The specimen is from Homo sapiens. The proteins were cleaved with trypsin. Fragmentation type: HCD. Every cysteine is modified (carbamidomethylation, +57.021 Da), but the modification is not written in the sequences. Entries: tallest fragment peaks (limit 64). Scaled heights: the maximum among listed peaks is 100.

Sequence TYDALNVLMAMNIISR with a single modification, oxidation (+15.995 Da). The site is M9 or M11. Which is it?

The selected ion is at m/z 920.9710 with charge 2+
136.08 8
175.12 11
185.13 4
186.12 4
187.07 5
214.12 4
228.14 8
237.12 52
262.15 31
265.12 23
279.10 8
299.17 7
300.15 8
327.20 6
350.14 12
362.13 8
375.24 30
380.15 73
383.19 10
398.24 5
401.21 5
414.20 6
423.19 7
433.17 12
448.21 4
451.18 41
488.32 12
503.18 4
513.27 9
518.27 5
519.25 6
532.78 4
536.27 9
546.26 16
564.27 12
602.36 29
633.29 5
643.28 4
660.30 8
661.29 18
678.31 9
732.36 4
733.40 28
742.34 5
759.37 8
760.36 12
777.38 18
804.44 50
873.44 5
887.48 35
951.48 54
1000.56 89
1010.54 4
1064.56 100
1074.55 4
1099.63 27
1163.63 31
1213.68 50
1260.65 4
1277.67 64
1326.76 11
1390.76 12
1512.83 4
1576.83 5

The observation of y6 at 733.40 and y7 at 804.44 is consistent with M9 and inconsistent with M11. Assigned site M9: TYDALNVLM[+15.9949]AMNIISR.

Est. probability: 99%
Assignments:
136.08  imm. Y
175.12  y1
185.13  int AL
186.12  int NV-CO
187.07  int DA
214.12  int NV
228.14  int LN
237.12  a2
262.15  y2
265.12  b2
279.10  int YD
299.17  int ALN
300.15  int DAL
327.20  int LNV
350.14  int YDA
362.13  b3-H2O
375.24  y3
380.15  b3
398.24  int ALNV
414.20  int DALN
423.19  a4
433.17  b4-H2O
451.18  b4
488.32  y4
532.78  y9^2
536.27  a5
546.26  b5-H2O
564.27  b5
602.36  y5
660.30  b6-H2O
661.29  b6-NH3
678.31  b6
733.40  y6
759.37  b7-H2O
760.36  b7-NH3
777.38  b7
804.44  y7
873.44  b8-NH3
887.48  y8-CH4SO
951.48  y8
1000.56  y9-CH4SO
1064.56  y9
1099.63  y10-CH4SO
1163.63  y10
1213.68  y11-CH4SO
1260.65  y11-NH3
1277.67  y11
1326.76  y12-CH4SO
1390.76  y12
1512.83  y14-CH4SO
1576.83  y14